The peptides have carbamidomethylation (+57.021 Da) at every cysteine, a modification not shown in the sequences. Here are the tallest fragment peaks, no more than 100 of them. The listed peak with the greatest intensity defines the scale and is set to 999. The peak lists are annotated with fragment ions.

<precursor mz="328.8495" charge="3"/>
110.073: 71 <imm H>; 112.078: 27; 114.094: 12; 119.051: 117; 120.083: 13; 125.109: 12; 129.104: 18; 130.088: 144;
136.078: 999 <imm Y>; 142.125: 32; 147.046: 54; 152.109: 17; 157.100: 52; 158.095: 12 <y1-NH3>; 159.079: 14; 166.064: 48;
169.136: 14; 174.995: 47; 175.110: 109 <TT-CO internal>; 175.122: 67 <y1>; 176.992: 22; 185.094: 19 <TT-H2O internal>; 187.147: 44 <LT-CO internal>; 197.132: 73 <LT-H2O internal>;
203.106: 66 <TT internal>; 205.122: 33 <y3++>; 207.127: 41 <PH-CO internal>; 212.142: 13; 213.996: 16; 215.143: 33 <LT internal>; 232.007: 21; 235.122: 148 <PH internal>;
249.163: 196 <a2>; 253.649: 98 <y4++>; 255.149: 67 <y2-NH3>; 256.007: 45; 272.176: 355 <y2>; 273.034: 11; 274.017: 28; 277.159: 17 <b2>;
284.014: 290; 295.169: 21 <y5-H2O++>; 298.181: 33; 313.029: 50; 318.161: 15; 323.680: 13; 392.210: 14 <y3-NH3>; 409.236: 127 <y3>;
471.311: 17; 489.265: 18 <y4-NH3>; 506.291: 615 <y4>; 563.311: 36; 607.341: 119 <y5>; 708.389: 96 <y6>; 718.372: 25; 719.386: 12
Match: YLTTPHPR
Match confidence: confident, 99%
Modified residues: none
Calculated mass: 983.5189 Da
Mass error: +7.9 ppm
Intensity explained: 73%
Bond coverage: 6 of 7
Observed mass: 983.527 Da
Order not fixed by the main ion series: Y1-L2

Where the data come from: Material from Homo sapiens was analysed. Spectra were acquired by HCD fragmentation.